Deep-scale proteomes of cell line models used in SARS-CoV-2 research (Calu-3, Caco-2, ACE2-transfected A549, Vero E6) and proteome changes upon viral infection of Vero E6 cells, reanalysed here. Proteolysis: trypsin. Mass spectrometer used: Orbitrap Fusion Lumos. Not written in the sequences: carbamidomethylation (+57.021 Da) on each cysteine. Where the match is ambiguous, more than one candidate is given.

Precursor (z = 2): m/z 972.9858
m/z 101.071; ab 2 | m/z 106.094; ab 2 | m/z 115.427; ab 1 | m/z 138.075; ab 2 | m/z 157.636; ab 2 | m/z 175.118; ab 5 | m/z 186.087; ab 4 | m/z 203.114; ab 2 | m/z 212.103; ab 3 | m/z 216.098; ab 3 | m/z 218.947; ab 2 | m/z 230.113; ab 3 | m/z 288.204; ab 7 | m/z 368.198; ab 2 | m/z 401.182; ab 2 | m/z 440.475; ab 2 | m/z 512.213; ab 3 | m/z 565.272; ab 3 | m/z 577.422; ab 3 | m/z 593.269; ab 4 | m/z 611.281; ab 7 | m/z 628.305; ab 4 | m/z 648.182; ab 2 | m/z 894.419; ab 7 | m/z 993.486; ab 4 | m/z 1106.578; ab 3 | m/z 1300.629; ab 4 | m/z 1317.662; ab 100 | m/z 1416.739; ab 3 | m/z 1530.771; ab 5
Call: GAGQTNVPNLVNTMMELR [99%]
Modified residues: none; Explained intensity: 85%; Residues the ladder does not order: G1-G3, Q4-T5, P8-N9, N12-E16
Fragment annotation:
- 1317.66: y11
- 288.20: y2
- 611.28: b7-NH3
- 894.42: y7
- 175.12: y1
- 1530.77: y13
- 1300.63: y11-NH3
- 186.09: b3
- 993.49: y8
- 628.31: b7
- 212.10: internal PN
- 216.10: internal TN
- 1106.58: y9
- 512.21: b6-NH3
- 1416.74: y12
- 230.11: internal QT
- 101.07: a2